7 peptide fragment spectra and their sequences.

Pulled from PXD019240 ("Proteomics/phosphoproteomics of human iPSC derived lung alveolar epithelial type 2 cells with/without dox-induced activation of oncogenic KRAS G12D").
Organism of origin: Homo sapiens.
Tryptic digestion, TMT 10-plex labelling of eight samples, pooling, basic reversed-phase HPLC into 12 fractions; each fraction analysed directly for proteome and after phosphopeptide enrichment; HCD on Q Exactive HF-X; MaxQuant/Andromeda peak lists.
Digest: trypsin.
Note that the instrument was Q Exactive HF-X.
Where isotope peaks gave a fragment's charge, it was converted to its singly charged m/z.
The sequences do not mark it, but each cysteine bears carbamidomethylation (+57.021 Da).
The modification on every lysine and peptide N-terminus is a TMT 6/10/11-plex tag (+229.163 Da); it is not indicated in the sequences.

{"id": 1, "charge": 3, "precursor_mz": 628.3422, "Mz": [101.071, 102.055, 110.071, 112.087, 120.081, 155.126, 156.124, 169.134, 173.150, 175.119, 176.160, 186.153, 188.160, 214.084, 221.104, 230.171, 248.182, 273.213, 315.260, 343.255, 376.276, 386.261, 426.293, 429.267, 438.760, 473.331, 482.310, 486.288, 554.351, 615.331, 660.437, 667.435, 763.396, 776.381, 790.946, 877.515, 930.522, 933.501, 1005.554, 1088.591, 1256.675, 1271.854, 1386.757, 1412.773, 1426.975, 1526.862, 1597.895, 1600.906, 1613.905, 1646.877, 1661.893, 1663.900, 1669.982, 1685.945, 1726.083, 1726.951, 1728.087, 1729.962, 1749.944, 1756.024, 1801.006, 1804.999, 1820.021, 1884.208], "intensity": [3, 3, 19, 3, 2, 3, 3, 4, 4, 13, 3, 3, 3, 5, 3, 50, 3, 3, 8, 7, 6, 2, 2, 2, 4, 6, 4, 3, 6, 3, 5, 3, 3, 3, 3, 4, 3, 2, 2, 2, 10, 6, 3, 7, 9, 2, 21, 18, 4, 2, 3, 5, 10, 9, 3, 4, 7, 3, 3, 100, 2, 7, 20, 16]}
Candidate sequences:
1. LM(ox)QLM(ox)ESEQKR (0.90)
Precursor mass error: -0.5 ppm; Bond coverage: 5 of 10; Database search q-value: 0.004; Neutral mass: 1882.005 Da
Fragment matches: 230.171 = cleaved tag, 175.119 = y1, 315.260 = a1, 343.255 = b1, 554.351 = b3-CH4SO, 660.437 = y3, 438.760 = y5^2+, 102.055 = imm. E, 101.071 = imm. Q, 667.435 = b4-CH4SO, 112.087 = imm. R-NH3, 1005.554 = y6, 426.293 = b2-CH4SO, 1088.591 = y7-CH4SO

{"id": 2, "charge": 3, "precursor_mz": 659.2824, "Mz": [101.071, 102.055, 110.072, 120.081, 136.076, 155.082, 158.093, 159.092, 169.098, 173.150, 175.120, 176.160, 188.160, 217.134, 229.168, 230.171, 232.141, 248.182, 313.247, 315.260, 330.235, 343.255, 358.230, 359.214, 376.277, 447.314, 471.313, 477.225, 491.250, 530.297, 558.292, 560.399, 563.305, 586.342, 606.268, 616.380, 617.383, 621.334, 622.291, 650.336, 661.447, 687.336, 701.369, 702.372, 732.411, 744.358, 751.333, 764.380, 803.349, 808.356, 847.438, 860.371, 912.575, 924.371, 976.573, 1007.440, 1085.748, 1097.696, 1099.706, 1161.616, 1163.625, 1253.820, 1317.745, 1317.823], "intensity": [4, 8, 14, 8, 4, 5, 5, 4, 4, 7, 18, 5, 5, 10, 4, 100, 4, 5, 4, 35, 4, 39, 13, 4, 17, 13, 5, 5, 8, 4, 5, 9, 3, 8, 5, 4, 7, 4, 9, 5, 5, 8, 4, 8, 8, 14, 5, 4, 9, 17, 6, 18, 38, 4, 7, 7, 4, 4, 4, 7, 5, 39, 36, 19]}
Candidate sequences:
1. M(ox)GGMEGPFGGGM(ox)ENMGR (0.85)
Precursor mass error: -0.3 ppm; Bond coverage: 9 of 16; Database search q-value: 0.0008; Neutral mass: 1974.825 Da
Fragment matches: 230.171 = cleaved tag, 860.371 = y9-CH4SO, 175.120 = y1, 808.356 = b6, 744.358 = b6-CH4SO, 803.349 = y8-CH4SO, 622.291 = b4, 102.055 = imm. E, 491.250 = b3, 687.336 = b5-CH4SO, 120.081 = imm. F, 1007.440 = y10-CH4SO, 477.225 = y4, 158.093 = y1-NH3, 558.292 = b4-CH4SO, 751.333 = b5, 606.268 = y5, 232.141 = y2, 924.371 = y9

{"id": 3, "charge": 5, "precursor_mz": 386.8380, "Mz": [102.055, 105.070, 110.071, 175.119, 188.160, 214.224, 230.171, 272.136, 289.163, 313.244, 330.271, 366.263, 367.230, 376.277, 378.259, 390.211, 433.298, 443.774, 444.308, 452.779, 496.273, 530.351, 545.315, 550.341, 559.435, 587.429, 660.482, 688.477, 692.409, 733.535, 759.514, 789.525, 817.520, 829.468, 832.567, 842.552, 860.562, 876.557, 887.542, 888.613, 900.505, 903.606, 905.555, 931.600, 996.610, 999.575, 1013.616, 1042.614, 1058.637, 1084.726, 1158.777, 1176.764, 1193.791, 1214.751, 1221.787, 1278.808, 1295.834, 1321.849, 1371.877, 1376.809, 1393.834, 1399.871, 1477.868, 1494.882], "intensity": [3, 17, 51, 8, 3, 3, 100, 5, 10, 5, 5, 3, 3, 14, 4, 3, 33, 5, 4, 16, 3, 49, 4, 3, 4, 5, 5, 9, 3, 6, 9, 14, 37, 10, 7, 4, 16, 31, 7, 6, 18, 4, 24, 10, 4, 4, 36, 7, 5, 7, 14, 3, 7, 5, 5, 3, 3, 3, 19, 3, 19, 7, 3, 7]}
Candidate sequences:
1. KTATAVAHCKR (0.99)
Precursor mass error: -0.8 ppm; Bond coverage: 9 of 10; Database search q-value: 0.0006; Neutral mass: 1929.154 Da
Fragment matches: 230.171 = cleaved tag, 110.071 = imm. H, 900.505 = y5, 860.562 = b4, 829.468 = y4, 931.600 = b5, 688.477 = b2, 759.514 = b3, 175.119 = y1, 832.567 = a4, 587.429 = b1, 660.482 = a2, 999.575 = y6, 903.606 = a5, 559.435 = a1, 842.552 = b4-H2O, 692.409 = y3

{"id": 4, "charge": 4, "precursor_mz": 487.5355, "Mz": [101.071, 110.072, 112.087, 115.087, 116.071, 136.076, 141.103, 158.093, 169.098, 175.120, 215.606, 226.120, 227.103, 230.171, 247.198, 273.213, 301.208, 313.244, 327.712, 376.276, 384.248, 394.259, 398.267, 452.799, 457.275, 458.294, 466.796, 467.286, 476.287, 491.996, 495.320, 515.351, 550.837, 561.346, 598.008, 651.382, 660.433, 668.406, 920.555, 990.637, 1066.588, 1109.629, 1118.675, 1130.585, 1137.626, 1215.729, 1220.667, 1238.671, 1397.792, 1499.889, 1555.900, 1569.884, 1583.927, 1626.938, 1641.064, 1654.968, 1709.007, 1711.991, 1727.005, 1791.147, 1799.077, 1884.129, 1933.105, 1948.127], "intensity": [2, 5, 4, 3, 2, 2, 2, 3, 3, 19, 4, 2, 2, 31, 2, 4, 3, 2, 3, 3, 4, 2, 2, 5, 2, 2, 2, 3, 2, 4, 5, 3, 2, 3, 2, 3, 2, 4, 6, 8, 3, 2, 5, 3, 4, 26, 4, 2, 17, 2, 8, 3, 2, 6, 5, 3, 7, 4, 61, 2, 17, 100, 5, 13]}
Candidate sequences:
1. AM(ox)QRPETAATLKR (0.99)
Precursor mass error: -0.4 ppm; Bond coverage: 7 of 12; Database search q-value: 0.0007; Neutral mass: 1946.113 Da
Fragment matches: 230.171 = cleaved tag, 1215.729 = y9, 175.120 = y1, 1709.007 = b12-CH4SO, 495.320 = y7^2+, 1118.675 = y8, 384.248 = b2-CH4SO, 668.406 = b4-CH4SO, 1137.626 = b9-CH4SO, 112.087 = imm. R-NH3, 273.213 = a1, 1130.585 = b8, 1066.588 = b8-CH4SO, 158.093 = y1-NH3, 301.208 = b1, 515.351 = y2-NH3, 1238.671 = b10-CH4SO, 101.071 = imm. Q, 1499.889 = y11, 550.837 = y8-H2O^2+

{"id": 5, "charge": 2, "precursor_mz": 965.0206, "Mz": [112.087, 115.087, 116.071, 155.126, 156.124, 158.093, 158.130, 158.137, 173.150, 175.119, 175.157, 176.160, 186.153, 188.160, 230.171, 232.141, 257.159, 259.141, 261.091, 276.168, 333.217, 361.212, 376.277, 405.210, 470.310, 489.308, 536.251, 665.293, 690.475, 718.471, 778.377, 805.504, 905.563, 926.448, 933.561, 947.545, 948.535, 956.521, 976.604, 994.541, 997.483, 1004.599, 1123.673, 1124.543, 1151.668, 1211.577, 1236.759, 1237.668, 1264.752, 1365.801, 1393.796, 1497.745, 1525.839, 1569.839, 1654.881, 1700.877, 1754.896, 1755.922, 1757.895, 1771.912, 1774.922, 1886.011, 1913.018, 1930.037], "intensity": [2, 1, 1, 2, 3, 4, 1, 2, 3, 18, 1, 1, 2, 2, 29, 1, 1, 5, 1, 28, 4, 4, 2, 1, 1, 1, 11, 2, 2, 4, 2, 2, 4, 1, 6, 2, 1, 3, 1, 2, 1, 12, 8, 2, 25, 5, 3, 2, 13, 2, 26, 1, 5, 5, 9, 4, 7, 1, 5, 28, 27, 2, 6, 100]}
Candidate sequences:
1. MKSQAFIEMETR (0.99)
Precursor mass error: +0.1 ppm; Bond coverage: 11 of 11; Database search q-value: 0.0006; Neutral mass: 1928.027 Da
Fragment matches: 230.171 = cleaved tag, 276.168 = y2, 1393.796 = b8, 1151.668 = b6, 175.119 = y1, 1264.752 = b7, 1004.599 = b5, 536.251 = y4, 1123.673 = a6, 933.561 = b4, 1211.577 = y10, 259.141 = y2-NH3, 905.563 = a4, 718.471 = b2, 361.212 = b1, 158.093 = y1-NH3, 333.217 = a1, 1236.759 = a7, 112.087 = imm. R-NH3, 690.475 = a2, 665.293 = y5, 1365.801 = a8, 805.504 = b3, 1124.543 = y9, 778.377 = y6, 405.210 = y3, 976.604 = a5

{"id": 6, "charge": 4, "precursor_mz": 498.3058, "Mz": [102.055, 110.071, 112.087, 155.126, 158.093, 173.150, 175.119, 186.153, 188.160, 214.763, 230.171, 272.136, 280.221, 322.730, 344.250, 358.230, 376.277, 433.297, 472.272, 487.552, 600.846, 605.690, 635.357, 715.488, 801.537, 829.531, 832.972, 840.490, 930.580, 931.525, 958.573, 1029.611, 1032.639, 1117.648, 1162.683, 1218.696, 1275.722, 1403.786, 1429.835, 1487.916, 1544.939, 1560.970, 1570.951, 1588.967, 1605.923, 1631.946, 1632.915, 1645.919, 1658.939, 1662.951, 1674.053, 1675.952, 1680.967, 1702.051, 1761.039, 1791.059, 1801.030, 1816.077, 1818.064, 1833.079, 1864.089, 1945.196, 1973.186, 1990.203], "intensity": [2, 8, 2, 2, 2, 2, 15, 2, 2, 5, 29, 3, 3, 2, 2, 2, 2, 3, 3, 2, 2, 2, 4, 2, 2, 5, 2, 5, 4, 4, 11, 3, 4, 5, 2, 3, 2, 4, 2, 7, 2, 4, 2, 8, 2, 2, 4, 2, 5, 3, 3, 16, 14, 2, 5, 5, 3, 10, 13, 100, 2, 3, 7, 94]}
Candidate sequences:
1. KGANEATKTLNR (0.99)
Precursor mass error: +0.1 ppm; Bond coverage: 10 of 11; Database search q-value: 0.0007; Neutral mass: 1989.194 Da
Fragment matches: 1990.203 = p, 230.171 = cleaved tag, 175.119 = y1, 958.573 = b5, 1588.967 = b9, 1487.916 = b8, 829.531 = b4, 1560.970 = a9, 930.580 = a5, 1403.786 = y11, 1032.639 = y7, 1674.053 = a10, 1029.611 = b6, 272.136 = y2-NH3, 112.087 = imm. R-NH3, 801.537 = a4, 1570.951 = b9-H2O, 158.093 = y1-NH3, 1275.722 = y9, 715.488 = b3, 102.055 = imm. E, 1702.051 = b10, 322.730 = b2^2+

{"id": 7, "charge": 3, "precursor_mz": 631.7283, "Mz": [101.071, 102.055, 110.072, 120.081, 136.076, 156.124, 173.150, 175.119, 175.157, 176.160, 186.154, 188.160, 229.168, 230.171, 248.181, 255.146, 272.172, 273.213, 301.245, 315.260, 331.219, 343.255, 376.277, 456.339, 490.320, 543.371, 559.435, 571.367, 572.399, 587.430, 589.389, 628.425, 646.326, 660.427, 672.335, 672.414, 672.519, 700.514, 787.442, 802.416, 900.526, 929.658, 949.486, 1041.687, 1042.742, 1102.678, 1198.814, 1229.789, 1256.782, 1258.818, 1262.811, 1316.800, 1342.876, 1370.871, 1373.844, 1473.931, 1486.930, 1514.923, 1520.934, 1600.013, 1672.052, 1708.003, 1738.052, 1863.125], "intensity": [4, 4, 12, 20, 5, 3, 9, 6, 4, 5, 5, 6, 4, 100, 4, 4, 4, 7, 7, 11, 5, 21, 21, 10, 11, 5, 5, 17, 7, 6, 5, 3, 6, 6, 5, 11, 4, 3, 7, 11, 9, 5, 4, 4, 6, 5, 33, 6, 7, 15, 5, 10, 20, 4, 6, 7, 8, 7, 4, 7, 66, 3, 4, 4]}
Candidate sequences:
1. LLDSEIKIM(ox)K (0.90)
Precursor mass error: +0.3 ppm; Bond coverage: 7 of 9; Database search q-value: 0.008; Neutral mass: 1892.163 Da
Fragment matches: 230.171 = cleaved tag, 376.277 = y1, 343.255 = b1, 1342.876 = a8, 571.367 = b3, 1258.818 = y7-CH4SO, 315.260 = a1, 456.339 = b2, 900.526 = b6, 1486.930 = y9-CH4SO, 572.399 = y3-CH4SO, 787.442 = b5, 1042.742 = y5-CH4SO, 1373.844 = y8-CH4SO, 929.658 = y4-CH4SO, 543.371 = a3, 1370.871 = b8, 102.055 = imm. E